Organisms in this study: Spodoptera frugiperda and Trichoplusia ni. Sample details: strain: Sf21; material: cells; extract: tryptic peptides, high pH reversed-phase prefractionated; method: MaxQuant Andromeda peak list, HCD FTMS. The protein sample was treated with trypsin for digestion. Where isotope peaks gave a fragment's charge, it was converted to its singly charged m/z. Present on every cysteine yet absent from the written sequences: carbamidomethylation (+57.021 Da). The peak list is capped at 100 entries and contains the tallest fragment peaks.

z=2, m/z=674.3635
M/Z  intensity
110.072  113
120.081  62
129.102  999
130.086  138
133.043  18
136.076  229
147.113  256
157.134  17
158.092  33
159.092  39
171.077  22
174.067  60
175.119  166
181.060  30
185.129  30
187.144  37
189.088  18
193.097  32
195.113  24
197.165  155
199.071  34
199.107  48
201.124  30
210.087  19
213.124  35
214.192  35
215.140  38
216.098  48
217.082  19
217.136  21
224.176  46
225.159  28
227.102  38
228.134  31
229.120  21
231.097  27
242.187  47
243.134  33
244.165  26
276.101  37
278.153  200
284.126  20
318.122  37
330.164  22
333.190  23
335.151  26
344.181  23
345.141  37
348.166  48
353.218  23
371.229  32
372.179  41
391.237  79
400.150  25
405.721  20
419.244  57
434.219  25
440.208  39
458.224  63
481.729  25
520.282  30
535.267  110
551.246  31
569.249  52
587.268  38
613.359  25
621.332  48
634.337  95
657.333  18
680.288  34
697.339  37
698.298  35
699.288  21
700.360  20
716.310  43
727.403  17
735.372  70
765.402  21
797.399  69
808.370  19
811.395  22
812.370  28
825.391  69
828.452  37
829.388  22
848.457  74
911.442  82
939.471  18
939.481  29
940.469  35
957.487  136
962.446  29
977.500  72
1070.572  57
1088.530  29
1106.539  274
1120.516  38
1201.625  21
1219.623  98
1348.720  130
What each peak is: y1-H2O = 129.102; y9 = 1106.539; y1 = 147.113; y2 = 278.153; y1-NH3 = 130.086; b8 = 957.487; y10 = 1219.623; y3 = 391.237; y7 = 848.457; y8 = 977.500; y6 = 735.372; int. ELNT = 458.224; b9 = 1070.572; y5 = 621.332; b2 = 242.187; b2-H2O = 224.176; int. IEE = 372.179; int. NTE = 345.141; b7 = 828.452; a2 = 214.192; b8-NH3 = 940.469; b3 = 371.229; y4 = 520.282; b8-H2O = 939.481; y9-H2O = 1088.530; b2-NH3 = 225.159; b5 = 613.359; int. TEI = 344.181; b3-H2O = 353.218; b10 = 1201.625; b7-H2O 2+ = 405.721; b6 = 727.403
Likeliest peptide: KIEELNTEIMK - 99%
Mods: none | Theoretical neutral mass: 1346.7116 Da | Precursor error: +0.7 ppm | Measured neutral mass: 1346.712 Da